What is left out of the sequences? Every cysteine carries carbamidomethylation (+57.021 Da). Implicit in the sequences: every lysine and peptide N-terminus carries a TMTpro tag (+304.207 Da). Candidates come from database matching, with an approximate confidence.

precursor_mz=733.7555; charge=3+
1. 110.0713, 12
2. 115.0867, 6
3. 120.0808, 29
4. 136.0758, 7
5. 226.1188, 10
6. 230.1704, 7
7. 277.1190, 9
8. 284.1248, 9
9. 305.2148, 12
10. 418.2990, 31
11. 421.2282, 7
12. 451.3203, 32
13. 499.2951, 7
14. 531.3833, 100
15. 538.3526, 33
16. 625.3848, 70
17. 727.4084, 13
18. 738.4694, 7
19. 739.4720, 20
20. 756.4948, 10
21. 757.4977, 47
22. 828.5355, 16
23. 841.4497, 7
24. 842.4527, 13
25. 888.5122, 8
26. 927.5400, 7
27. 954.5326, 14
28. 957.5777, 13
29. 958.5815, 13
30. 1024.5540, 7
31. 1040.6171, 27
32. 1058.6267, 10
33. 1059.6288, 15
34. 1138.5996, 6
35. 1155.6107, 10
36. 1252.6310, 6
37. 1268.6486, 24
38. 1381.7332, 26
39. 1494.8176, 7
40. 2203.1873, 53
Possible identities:
1) LLPQAETFEQLSSK 99%
Modified residues: only the fixed ones | Molecular formula: C87[13C]14H165N19[15N]4O30 | Calculated mass: 2198.2444 Da | Error: +0.1 ppm | Explained intensity: 48% | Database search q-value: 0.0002 | Source protein: Microtubule-actin cross-linking factor 1 (Macf1, D3ZHV2)
Peak identities:
1. 110.0713, 12 [n/a]
2. 115.0867, 6 [n/a]
3. 120.0808, 29 [imm. F]
4. 136.0758, 7 [n/a]
5. 226.1188, 10 [internal PQ]
6. 230.1704, 7 [n/a]
7. 277.1190, 9 [internal FE]
8. 284.1248, 9 [n/a]
9. 305.2148, 12 [tag ion]
10. 418.2990, 31 [b1]
11. 421.2282, 7 [n/a]
12. 451.3203, 32 [y1]
13. 499.2951, 7 [n/a]
14. 531.3833, 100 [b2]
15. 538.3526, 33 [y2]
16. 625.3848, 70 [y3]
17. 727.4084, 13 [n/a]
18. 738.4694, 7 [y4]
19. 739.4720, 20 [b4-NH3]
20. 756.4948, 10 [b4]
21. 757.4977, 47 [n/a]
22. 828.5355, 16 [n/a]
23. 841.4497, 7 [n/a]
24. 842.4527, 13 [n/a]
25. 888.5122, 8 [n/a]
26. 927.5400, 7 [n/a]
27. 954.5326, 14 [n/a]
28. 957.5777, 13 [n/a]
29. 958.5815, 13 [n/a]
30. 1024.5540, 7 [n/a]
31. 1040.6171, 27 [n/a]
32. 1058.6267, 10 [n/a]
33. 1059.6288, 15 [n/a]
34. 1138.5996, 6 [n/a]
35. 1155.6107, 10 [n/a]
36. 1252.6310, 6 [n/a]
37. 1268.6486, 24 [n/a]
38. 1381.7332, 26 [n/a]
39. 1494.8176, 7 [n/a]
40. 2203.1873, 53 [n/a]

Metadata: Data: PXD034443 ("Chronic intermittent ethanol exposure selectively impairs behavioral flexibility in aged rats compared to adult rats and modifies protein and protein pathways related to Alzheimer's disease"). Species of origin: Rattus norvegicus. Digestion was done with trypsin. Instrument of acquisition: Q Exactive HF.